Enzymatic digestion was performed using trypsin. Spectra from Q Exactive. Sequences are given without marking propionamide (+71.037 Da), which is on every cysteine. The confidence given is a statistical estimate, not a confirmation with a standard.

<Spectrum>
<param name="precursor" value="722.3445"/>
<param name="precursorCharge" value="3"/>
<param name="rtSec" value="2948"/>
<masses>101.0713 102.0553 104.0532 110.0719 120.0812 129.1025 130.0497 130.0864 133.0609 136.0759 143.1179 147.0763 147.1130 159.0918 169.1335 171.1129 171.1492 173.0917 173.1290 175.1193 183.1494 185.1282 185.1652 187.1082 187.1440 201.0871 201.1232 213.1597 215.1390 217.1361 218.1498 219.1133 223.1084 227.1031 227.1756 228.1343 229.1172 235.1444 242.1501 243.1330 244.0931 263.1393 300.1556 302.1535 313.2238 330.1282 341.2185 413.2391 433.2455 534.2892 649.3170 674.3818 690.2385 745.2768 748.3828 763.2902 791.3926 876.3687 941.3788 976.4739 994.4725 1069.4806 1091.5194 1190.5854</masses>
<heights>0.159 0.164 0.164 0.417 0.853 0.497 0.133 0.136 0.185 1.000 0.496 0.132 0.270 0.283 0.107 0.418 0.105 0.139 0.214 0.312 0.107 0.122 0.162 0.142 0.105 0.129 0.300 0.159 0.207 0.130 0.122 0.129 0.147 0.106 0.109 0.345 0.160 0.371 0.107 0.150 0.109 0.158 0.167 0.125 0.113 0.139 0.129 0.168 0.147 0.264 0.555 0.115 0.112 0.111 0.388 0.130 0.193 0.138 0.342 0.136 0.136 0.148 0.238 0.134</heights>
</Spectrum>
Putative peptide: AEGDGEGFIVVDDLVDTGGTAK
Match confidence: 99%
Alternative assignments: none close
Elemental formula: C92H145N23O37
Precursor mass error: -2.5 ppm
Bond coverage: 11 of 21
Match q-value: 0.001
Neutral mass: 2164.012 Da
Order not shown by the fragments: A1-E2, G3-F8, D12-L14, G18-T20
Interpreted peaks: y1 147.11 | y2 218.15 | y5 433.25 | y6 534.29 | y7 649.32 | y8 748.38 | y11 1091.52 | y12 1190.59 | b2 201.09 | b8 763.29 | b9 876.37 | y1-H2O 129.10 | y1-NH3 130.09 | y2-NH3 201.12 | b8-H2O 745.28 | a2 173.09 | int GEG 244.09 | int VDD 330.13 | immonium E 102.06 | immonium F 120.08